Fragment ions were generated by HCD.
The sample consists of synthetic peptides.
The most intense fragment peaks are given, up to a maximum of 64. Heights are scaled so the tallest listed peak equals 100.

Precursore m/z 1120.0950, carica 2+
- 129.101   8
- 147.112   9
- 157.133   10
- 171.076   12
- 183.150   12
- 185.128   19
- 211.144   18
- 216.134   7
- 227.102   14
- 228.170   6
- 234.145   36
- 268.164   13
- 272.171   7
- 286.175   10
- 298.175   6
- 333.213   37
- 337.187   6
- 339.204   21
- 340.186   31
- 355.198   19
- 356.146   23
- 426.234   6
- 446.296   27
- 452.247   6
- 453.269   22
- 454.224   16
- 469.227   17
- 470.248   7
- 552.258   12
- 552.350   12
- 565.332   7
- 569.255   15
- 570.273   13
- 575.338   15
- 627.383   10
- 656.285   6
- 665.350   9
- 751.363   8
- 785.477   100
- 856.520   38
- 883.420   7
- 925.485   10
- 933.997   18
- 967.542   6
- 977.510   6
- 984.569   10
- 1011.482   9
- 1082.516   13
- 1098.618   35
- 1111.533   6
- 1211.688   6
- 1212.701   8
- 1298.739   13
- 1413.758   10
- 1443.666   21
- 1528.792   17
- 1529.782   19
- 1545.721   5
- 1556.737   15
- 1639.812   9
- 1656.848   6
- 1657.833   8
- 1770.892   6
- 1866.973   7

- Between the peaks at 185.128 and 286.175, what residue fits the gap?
  With a residue mass of 101.048, threonine (T) matches the gap of 101.047.

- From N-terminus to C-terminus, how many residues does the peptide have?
  Peptide length = 21 residues.

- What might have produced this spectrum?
  ALTSPLQDDSINQAPLEIVSK
Confidence: very strong

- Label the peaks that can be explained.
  {"129.101": "y_1-H2O", "147.112": "y_1", "157.133": "a_2", "183.150": "internal PL-CO", "185.128": "b_2", "211.144": "internal PL", "216.134": "y_2-H2O", "234.145": "y_2", "268.164": "b_3-H2O", "286.175": "b_3", "298.175": "internal SPL", "333.213": "y_3", "339.204": "internal PLQ", "340.186": "internal PLE", "355.198": "b_4-H2O", "426.234": "internal SPLQ", "446.296": "y_4", "452.247": "b_5-H2O", "453.269": "internal PLEI", "565.332": "b_6-H2O", "569.255": "internal PLQDD", "575.338": "y_5", "656.285": "internal PLQDDS", "785.477": "y_7", "856.520": "y_8", "925.485": "y_17-NH3 2+", "933.997": "y_17 2+", "967.542": "y_9-NH3", "977.510": "y_18 2+", "984.569": "y_9", "1011.482": "b_10-NH3", "1098.618": "y_10", "1211.688": "y_11", "1212.701": "y_11 isotope", "1298.739": "y_12", "1413.758": "y_13", "1528.792": "y_14", "1529.782": "y_14 isotope", "1639.812": "y_15-NH3", "1656.848": "y_15", "1866.973": "y_17"}